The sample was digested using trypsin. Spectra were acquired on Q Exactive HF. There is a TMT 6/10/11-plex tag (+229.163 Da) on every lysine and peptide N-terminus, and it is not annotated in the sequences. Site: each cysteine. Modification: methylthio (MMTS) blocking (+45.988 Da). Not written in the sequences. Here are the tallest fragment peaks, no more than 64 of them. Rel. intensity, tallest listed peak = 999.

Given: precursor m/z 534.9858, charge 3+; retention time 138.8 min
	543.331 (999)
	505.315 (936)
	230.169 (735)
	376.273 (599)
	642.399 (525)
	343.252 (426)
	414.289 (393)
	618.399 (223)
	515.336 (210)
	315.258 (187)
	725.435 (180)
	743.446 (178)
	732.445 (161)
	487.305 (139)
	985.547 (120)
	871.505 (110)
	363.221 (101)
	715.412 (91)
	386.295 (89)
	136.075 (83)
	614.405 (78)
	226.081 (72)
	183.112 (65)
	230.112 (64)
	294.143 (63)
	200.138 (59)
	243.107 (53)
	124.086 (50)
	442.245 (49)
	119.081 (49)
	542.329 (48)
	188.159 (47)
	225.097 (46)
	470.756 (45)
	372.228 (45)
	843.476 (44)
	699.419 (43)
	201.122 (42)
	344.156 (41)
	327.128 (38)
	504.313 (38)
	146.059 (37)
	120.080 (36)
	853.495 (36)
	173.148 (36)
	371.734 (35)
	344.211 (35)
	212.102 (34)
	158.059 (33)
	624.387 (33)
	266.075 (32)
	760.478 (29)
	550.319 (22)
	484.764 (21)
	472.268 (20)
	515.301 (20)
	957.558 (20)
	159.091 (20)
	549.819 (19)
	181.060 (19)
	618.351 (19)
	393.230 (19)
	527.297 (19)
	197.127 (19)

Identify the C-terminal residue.
Lysine, i.e. K.

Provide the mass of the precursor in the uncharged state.
The value is 1601.936 Da, the product of (m/z − 1.00728) and 3.

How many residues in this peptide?
10 residues.

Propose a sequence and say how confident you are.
{"LAEVTQNIEK": "99%"}

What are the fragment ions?
376.27 [y1 +K]; 505.32 [y2 +E]; 618.40 [y3 +I]; 732.45 [y4 +N]; 343.25 [b1 +L]; 414.29 [b2 +A]; 543.33 [b3 +E]; 642.40 [b4 +V]; 743.45 [b5 +T]; 871.51 [b6 +Q]; 985.55 [b7 +N]; 487.31 [y2-H2O]; 715.41 [y4-NH3]; 843.48 [y5-NH3]; 472.27 [y6-H2O++]; 624.39 [b4-H2O]; 725.44 [b5-H2O]; 853.50 [b6-H2O]; 315.26 [a1]; 386.30 [a2]; 515.34 [a3]; 614.41 [a4]; 957.56 [a7]; 183.11 [VT-H2O internal]; 201.12 [VT internal]; 212.10 [TQ-H2O internal]; 230.11 [TQ internal]; 243.11 [QN internal]; 344.16 [TQN internal]; 230.17 [cleaved tag]

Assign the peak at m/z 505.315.
m/z: 505.315 | Ion: y2 | Description: the last 2 residues (EK), charge 1+

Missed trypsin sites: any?
The peptide contains none.

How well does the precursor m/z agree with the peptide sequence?
The calculated value is m/z 534.9871, and the resulting error is -2.4 ppm.

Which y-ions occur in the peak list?
y1, y2, y3 and y4.